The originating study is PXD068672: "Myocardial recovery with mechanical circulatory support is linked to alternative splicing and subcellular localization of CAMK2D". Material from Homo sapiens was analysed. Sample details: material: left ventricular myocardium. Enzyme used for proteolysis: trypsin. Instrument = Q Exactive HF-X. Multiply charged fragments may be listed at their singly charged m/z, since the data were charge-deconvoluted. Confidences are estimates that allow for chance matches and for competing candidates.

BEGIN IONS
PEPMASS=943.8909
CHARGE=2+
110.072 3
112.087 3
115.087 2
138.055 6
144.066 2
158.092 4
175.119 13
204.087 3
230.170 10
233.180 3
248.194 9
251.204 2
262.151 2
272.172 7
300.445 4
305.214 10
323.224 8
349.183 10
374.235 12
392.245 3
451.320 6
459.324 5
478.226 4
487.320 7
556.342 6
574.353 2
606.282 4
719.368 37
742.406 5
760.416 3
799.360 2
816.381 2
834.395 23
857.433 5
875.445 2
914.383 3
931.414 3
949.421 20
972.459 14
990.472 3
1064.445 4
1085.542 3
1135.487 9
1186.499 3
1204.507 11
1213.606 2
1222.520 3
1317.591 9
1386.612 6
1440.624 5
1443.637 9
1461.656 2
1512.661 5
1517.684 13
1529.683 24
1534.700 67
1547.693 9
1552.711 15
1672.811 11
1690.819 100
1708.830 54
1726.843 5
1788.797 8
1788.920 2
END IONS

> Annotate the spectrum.
| m/z | ion |
|---|---|
| 112.087 | imm R-NH3 |
| 158.092 | y1-NH3 |
| 175.119 | y1 |
| 262.151 | y2 |
| 305.214 | cleaved tag |
| 349.183 | y3 |
| 478.226 | y4 |
| 487.320 | b2-H3PO4 |
| 606.282 | y5 |
| 719.368 | y6 |
| 816.381 | y7-H2O |
| 834.395 | y7 |
| 931.414 | y8-H2O |
| 949.421 | y8 |
| 1064.445 | y9 |
| 1135.487 | y10 |
| 1204.507 | y11-H3PO4 |
| 1317.591 | y12-H3PO4 |
| 1440.624 | b10-H3PO4 |

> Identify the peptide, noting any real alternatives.
1) (tmtpro)-S(ph)IS(ph)ADDDLQESSR 0.99

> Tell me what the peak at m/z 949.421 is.
The ion y8 accounts for m/z 949.421: the last 8 residues (DDLQESSR), charge 1+.

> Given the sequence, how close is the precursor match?
Since the calculated m/z is 943.8907, the error works out to +0.2 ppm.

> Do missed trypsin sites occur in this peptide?
Missed cleavages: none.